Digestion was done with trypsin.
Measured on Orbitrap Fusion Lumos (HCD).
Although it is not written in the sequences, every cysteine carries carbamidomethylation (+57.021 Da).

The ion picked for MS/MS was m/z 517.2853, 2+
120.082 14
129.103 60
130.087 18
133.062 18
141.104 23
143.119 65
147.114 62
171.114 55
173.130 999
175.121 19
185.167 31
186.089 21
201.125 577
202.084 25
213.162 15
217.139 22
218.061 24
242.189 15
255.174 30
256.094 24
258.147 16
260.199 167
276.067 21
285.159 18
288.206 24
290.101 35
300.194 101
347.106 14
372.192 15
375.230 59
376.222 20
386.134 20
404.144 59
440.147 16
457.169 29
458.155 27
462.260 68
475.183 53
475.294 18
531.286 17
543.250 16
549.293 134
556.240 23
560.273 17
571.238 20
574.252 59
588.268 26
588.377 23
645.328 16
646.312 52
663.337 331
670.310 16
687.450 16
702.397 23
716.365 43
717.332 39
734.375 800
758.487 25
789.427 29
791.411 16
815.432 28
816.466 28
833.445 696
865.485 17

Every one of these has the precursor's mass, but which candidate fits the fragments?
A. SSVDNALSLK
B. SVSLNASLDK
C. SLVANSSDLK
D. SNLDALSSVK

C, i.e. SLVANSSDLK. The matched b and y ions number 3 for A, 3 for B, 10 for C and 2 for D.

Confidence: very high, 99%
Assigned peaks: 129.103 y1-H2O | 130.087 y1-NH3 | 143.119 int(VA-CO) | 147.114 y1 | 171.114 int(VA) | 173.130 a2 | 185.167 int(LV-CO) | 186.089 int(AN) | 201.125 b2 | 202.084 int(NS) | 213.162 int(LV) | 242.189 y2-H2O | 260.199 y2 | 285.159 int(VAN) | 290.101 int(SSD) | 300.194 b3 | 372.192 int(VANS) | 375.230 y3 | 404.144 int(NSSD) | 462.260 y4 | 531.286 y5-H2O | 549.293 y5 | 645.328 y6-H2O | 646.312 y6-NH3 | 663.337 y6 | 716.365 y7-H2O | 734.375 y7 | 815.432 y8-H2O | 833.445 y8